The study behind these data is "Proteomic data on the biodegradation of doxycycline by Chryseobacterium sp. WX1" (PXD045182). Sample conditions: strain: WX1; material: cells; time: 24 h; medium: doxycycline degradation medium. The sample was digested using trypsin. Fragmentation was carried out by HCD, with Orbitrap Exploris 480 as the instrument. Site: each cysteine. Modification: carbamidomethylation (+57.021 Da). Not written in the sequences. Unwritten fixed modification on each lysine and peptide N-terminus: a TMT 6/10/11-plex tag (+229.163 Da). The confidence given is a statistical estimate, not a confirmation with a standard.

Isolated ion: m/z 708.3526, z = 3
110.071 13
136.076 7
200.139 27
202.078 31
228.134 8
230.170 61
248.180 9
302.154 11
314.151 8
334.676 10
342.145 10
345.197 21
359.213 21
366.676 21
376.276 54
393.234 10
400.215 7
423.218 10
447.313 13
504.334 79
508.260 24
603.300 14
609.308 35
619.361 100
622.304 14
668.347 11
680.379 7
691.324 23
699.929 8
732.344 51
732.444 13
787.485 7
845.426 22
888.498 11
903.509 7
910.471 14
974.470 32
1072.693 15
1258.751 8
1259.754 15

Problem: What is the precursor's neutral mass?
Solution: First m/z − 1.00728, then × 3: 2122.036 Da.

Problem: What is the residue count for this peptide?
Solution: The peptide has 15 residues.

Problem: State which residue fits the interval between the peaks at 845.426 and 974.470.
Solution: It works out to 129.044, which fits glutamate (E) (residue mass 129.043).

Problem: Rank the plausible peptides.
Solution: EPM(ox)ELEMDGNIDGAK
Estimated confidence: 0.99

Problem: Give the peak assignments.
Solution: 376.276 = y1+, 447.313 = y2+, 504.334 = y3+, 619.361 = y4+, 732.444 = y5+, 903.509 = y7+, 359.213 = b1+, 603.300 = b3+, 732.344 = b4+, 845.426 = b5+, 974.470 = b6+, 668.347 = b4-CH4SO+, 910.471 = b6-CH4SO+, 200.139 = int NI-CO, 228.134 = int NI, 230.170 = cleaved tag